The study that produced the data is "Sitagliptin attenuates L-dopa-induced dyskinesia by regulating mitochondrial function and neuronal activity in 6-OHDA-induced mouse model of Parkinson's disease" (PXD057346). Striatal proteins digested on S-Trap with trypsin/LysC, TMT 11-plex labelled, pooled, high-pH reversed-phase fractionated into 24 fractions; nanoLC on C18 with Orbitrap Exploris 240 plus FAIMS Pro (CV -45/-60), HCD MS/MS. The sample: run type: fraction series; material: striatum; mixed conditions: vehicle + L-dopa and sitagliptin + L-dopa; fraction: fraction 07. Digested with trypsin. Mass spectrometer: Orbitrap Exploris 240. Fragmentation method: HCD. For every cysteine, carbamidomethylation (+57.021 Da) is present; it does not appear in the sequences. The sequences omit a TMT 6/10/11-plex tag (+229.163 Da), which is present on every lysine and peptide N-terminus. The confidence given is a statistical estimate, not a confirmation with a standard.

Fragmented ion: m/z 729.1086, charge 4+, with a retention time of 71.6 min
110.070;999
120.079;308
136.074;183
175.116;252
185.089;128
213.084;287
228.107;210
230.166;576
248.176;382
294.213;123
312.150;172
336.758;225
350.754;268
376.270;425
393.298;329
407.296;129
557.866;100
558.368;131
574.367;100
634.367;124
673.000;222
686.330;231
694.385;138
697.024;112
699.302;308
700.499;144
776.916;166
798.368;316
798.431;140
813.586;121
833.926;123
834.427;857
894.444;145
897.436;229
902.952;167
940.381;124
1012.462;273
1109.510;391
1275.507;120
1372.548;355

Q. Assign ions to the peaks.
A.
- 110.070: imm H
- 834.427: b11++
- 230.166: tag ion
- 1109.510: y9
- 798.368: y6
- 699.302: y5
- 120.079: imm F
- 213.084: int(PD)
- 1012.462: y8
- 175.116: y1
- 897.436: y7
- 673.000: b14+++
- 136.074: imm Y
- 312.150: int(PDV)
- 902.952: b12++
- 776.916: b10++
- 894.444: b6
- 185.089: int(PD-CO)
- 634.367: b4

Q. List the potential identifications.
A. FLGSMEVKSDDHPDVVYETMR - 99%

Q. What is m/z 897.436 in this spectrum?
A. m/z 897.436, ion y7, the last 7 residues (VVYETMR), charge 1+.

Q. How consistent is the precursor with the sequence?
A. That is an error of -13.8 ppm, since the calculated m/z is 729.1186.

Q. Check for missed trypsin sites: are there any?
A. Yes, 1: after K8.